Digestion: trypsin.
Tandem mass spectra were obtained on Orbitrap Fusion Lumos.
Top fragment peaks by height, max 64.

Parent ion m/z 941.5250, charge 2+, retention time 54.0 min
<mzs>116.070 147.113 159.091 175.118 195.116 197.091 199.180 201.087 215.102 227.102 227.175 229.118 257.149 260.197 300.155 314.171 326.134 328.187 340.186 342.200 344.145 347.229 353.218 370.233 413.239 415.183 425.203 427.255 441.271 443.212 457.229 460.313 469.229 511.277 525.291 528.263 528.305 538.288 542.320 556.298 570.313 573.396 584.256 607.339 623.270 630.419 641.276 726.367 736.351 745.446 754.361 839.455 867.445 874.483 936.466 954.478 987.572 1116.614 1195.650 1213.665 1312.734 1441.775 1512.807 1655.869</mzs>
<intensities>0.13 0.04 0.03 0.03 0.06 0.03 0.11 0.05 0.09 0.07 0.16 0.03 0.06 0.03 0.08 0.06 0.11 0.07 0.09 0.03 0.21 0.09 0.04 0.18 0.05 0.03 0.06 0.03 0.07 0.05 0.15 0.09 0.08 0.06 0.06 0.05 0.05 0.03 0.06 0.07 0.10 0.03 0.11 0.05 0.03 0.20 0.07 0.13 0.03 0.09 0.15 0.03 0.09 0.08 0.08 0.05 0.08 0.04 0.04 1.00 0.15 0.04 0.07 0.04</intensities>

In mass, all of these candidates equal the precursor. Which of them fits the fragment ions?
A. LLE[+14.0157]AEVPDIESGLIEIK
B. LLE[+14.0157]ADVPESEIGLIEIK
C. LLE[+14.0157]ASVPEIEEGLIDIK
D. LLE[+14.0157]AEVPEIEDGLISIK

Best fit: D

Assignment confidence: 0.90
Fragment ions: y1 at 147.11, y2 at 260.20, y3 at 347.23, y4 at 460.31, y5 at 573.40, y6 at 630.42, y7 at 745.45, y8 at 874.48, y9 at 987.57, y10 at 1116.61, y11 at 1213.67, y11^2+ at 607.34, y12 at 1312.73, y13 at 1441.78, y14 at 1512.81, y15 at 1655.87, b2 at 227.18, b3 at 370.23, b4 at 441.27, b5 at 570.31, y11-18 at 1195.65, a2 at 199.18, a5 at 542.32, internal E[+14.0157]A-18 at 197.09, internal AE at 201.09, internal E[+14.0157]A at 215.10, internal PE at 227.10, internal EV at 229.12, internal LE[+14.0157] at 257.15, internal AEV at 300.16, internal E[+14.0157]AE-18 at 326.13, internal LE[+14.0157]A at 328.19, internal PEI at 340.19, internal E[+14.0157]AE at 344.15, internal IEDG at 415.18, internal E[+14.0157]AEV at 443.21, internal LE[+14.0157]AE at 457.23, internal PEIE at 469.23, internal PEIED at 584.26, internal PEIEDG at 641.28